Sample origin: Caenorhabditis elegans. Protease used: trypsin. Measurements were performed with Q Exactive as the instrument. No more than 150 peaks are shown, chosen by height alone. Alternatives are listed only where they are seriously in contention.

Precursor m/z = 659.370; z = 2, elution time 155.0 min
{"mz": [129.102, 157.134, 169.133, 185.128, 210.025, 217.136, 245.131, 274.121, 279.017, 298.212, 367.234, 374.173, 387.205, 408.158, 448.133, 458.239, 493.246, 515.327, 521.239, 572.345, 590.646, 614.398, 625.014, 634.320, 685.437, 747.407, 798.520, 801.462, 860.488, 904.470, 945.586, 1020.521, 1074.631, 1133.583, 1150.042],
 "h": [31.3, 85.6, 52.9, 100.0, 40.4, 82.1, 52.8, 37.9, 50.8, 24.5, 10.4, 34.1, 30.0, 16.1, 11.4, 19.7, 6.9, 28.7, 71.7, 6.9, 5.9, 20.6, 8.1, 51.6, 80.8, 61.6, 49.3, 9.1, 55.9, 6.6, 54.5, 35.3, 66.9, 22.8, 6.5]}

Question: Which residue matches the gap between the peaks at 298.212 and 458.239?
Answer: They sit 160.027 apart, and that matches cysteine (C) with carbamidomethylation (residue mass 160.031).

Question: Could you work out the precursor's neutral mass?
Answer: 1316.725 Da, i.e. (m/z − 1.00728) × 2.

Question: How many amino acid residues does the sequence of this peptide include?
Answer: Number of residues: 12.

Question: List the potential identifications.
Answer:
* ALLC[Carbamidomethyl]LLLGGMEK	very strong

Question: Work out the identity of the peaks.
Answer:
- 185.128: b2
- 157.134: a2
- 521.239: y5
- 747.407: y7
- 860.488: y8
- 634.320: y6
- 1020.521: y9
- 129.102: y1-H2O
- 387.205: internal LLC[Carbamidomethyl]
- 298.212: b3
- 458.239: b4

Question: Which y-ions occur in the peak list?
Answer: y5, y6, y7, y8 and y9.

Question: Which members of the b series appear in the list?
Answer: b2, b3 and b4.

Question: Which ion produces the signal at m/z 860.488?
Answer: At m/z 860.488: y8, corresponding to the last 8 residues (LLLGGMEK), charge 1+.

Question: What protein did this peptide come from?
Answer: DNA replication licensing factor MCM3 (mcm-3, Q9XVR7), residues 319 to 330.